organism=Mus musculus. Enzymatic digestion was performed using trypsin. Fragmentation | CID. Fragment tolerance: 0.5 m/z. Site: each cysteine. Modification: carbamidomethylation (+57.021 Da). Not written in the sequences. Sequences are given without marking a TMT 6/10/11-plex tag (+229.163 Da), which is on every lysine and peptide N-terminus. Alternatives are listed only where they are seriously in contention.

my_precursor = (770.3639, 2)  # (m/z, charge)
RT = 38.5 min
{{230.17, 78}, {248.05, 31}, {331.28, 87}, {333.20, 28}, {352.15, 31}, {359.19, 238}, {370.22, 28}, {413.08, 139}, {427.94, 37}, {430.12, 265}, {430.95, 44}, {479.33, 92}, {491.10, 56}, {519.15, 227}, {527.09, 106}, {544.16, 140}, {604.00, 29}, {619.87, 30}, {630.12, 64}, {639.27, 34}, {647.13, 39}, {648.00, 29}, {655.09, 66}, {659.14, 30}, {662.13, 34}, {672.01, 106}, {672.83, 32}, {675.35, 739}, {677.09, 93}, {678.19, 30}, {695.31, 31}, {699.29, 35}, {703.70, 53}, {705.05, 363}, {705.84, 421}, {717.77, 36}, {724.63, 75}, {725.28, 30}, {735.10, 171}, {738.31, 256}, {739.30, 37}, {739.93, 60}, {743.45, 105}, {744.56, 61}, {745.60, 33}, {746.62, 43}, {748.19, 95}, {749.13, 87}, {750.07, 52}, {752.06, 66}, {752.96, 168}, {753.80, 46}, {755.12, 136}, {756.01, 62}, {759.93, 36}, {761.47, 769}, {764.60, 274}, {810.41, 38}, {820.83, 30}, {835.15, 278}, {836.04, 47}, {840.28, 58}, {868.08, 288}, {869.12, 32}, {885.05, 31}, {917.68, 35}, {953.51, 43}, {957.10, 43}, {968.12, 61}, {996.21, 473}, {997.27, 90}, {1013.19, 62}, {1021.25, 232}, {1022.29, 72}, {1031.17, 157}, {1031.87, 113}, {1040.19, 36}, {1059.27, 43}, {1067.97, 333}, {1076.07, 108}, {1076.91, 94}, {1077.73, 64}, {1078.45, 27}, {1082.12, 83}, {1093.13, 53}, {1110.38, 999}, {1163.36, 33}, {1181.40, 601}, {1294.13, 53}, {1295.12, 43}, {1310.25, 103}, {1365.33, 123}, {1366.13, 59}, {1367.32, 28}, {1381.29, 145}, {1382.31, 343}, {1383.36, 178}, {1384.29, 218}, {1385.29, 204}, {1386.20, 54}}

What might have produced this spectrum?
1. ECWYQNPSAR, 99%

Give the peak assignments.
331.28,a1
333.20,y3
359.19,b1
413.08,y4-NH3
430.12,y4
430.95,y4 M+1
491.10,a2
519.15,b2
527.09,y5-NH3
544.16,y5
672.01,y6
672.83,y6 M+1
677.09,a3
705.05,b3
761.47,parent-H2O 2+
835.15,y7
836.04,y7 M+1
840.28,a4
868.08,b4
869.12,b4 M+1
996.21,b5
997.27,b5 M+1
1021.25,y8
1022.29,y8 M+1
1110.38,b6
1163.36,y9-H2O
1181.40,y9
1365.33,b9

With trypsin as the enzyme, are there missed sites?
There are none.

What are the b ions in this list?
b1, b2, b3, b4, b5, b6 and b9.

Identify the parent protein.
Activin receptor type-1 (Acvr1, P37172), residues 476 to 485.

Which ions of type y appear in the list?
y3, y4, y5, y6, y7, y8 and y9.